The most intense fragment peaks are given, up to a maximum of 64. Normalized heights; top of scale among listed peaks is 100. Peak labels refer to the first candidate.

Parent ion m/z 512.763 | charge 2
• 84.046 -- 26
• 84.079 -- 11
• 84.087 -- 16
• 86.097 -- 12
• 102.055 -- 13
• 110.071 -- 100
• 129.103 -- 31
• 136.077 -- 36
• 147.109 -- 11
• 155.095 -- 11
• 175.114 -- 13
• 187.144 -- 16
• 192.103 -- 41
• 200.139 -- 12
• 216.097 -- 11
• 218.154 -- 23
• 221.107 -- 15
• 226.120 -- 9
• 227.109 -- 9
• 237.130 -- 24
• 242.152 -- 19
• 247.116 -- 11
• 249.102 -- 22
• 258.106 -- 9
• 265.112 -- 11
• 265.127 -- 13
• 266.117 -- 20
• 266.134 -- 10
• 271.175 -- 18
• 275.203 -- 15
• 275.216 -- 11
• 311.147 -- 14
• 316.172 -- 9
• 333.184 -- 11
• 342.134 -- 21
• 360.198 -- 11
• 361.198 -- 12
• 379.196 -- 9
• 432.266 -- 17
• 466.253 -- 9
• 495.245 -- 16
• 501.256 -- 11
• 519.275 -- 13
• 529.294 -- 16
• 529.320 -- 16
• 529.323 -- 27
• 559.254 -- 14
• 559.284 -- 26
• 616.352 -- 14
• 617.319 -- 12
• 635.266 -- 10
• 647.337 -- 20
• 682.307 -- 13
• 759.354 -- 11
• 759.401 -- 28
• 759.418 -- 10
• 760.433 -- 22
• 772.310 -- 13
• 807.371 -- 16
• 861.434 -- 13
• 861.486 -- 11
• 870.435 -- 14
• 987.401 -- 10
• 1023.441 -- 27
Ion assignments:
84.05 Imm-E-H2O
86.10 Imm-L/I
102.06 Imm-E
110.07 Imm-H
129.10 y1-H2O
147.11 y1
200.14 y2-H2O
218.15 y2
249.10 b2-NH3
266.12 b2
333.18 y3
342.13 PED internal
361.20 b3-H2O
466.25 b4
559.28 y5
759.40 y7
807.37 b7
870.44 y8-NH3
Potential peptides:
1. HQLSPEDAK: 0.90
Modified residues: none
Elemental formula: C43H69N13O16
Theoretical neutral mass: 1023.4985 Da
Share of listed intensity explained: 37%
Bonds covered: 5 of 8
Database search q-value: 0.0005
Measured neutral mass: 1023.511 Da

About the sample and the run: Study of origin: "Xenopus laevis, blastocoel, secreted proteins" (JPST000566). Sample source (organism): Xenopus laevis. The peptides come from proteins digested with trypsin.